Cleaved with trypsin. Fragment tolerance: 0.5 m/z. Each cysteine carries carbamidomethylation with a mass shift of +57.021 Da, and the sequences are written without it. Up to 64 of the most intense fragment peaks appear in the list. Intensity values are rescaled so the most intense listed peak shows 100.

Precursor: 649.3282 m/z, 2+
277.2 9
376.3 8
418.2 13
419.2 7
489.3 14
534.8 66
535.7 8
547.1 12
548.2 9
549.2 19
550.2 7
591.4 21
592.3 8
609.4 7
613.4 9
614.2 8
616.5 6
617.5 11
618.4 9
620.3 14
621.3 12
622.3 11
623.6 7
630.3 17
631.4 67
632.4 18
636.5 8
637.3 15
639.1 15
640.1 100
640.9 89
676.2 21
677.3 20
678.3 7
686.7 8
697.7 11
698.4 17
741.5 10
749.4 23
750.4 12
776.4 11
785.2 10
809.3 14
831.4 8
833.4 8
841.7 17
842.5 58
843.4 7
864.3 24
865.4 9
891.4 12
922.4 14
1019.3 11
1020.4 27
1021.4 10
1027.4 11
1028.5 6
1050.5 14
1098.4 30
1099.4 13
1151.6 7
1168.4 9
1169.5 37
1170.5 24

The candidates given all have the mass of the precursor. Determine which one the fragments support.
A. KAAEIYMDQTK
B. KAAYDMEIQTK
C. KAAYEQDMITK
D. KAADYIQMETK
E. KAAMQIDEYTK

B

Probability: 0.99
Peaks accounted for:
* 489.3 = y4
* 749.4 = y6
* 864.3 = y7
* 1027.4 = y8
* 1098.4 = y9
* 1169.5 = y10
* 549.2 = b5
* 809.3 = b7
* 922.4 = b8
* 1050.5 = b9
* 640.1 = p-H2O++
* 550.2 = b5 M+1
* 750.4 = y6 M+1
* 865.4 = y7 M+1
* 1028.5 = y8 M+1
* 1099.4 = y9 M+1
* 1170.5 = y10 M+1